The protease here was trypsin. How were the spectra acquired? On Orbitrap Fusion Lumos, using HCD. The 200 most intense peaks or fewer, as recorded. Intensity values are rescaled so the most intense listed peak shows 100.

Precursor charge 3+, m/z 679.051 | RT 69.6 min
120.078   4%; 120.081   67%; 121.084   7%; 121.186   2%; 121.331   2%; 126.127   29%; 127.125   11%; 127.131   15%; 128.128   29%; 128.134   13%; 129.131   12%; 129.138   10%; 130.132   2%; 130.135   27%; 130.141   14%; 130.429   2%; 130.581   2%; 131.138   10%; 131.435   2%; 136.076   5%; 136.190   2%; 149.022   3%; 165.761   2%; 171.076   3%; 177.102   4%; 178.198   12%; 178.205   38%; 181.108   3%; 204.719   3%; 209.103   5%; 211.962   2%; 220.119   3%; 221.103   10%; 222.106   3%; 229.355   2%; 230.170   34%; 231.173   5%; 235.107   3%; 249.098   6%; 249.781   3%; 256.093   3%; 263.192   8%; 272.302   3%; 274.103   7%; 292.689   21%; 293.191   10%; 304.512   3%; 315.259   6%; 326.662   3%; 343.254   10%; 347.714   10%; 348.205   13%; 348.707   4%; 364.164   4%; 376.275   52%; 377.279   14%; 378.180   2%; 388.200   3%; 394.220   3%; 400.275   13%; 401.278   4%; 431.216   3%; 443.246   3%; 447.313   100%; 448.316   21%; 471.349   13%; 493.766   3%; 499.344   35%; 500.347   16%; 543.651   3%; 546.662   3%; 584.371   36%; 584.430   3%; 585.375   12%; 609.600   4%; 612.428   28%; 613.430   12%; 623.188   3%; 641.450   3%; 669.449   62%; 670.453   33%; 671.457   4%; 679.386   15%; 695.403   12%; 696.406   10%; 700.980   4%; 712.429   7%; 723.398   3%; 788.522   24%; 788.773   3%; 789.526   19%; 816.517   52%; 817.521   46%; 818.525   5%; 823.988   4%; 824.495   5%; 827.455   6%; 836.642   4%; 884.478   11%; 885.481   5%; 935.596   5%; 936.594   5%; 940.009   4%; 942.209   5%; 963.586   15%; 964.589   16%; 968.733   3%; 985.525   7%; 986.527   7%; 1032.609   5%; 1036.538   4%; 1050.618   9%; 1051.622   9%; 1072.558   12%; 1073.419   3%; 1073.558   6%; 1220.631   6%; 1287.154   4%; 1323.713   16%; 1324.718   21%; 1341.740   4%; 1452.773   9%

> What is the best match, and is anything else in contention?
(+229.16)-LGVLGFFSTGDQHAK(+229.16) (0.99)

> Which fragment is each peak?
447.31 y2; 120.08 F immonium; 669.45 b5; 376.28 y1; 816.52 b6; 817.52 b6 13C; 584.37 y3; 499.34 b3; 230.17 tag ion; 670.45 b5 13C; 126.13 reporter ion; 128.13 reporter ion; 612.43 b4; 130.14 reporter ion; 788.52 a6; 448.32 y2 13C; 292.69 y3^2; 1324.72 b11 13C; 789.53 a6 13C; 1323.71 b11; 964.59 b7 13C; 500.35 b3 13C; 127.13 reporter ion; 963.59 b7; 130.14 reporter ion; 377.28 y1 13C; 348.21 y4-NH3^2; 128.13 reporter ion; 400.28 b2; 471.35 a3; 129.13 reporter ion; 585.38 y3 13C; 1072.56 y8; 613.43 b4 13C; 695.40 y4-NH3; 127.13 reporter ion; 884.48 y6; 293.19 y3^2 13C; 129.14 reporter ion; 131.14 reporter ion; 696.41 y4-NH3 13C; 343.25 b1; 1051.62 b8 13C; 1050.62 b8; 712.43 y4; 985.53 y7; 121.08 F immonium 13C; 274.10 internal-TGD; 986.53 y7 13C; 315.26 a1; 1073.56 y8 13C; 827.46 y5; 935.60 a7; 1032.61 b8-H2O; 936.59 a7 13C; 885.48 y6 13C; 818.53 b6 13C2; 209.10 internal-HA; 231.17 tag ion 13C; 671.46 b5 13C2; 348.71 y4-NH3^2 13C; 401.28 b2 13C; 584.43 a4; 641.45 a5; 181.11 internal-HA-CO; 256.09 internal-TGD-H2O; 235.11 internal-FS; 130.13 reporter ion

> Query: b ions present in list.
b1, b2, b3, b4, b5, b6, b7, b8 and b11.

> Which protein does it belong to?
Pyrethroid hydrolase Ces2e (Ces2e, Q8BK48), residues 179 to 193.

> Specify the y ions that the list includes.
y1, y2, y3, y4, y5, y6, y7 and y8.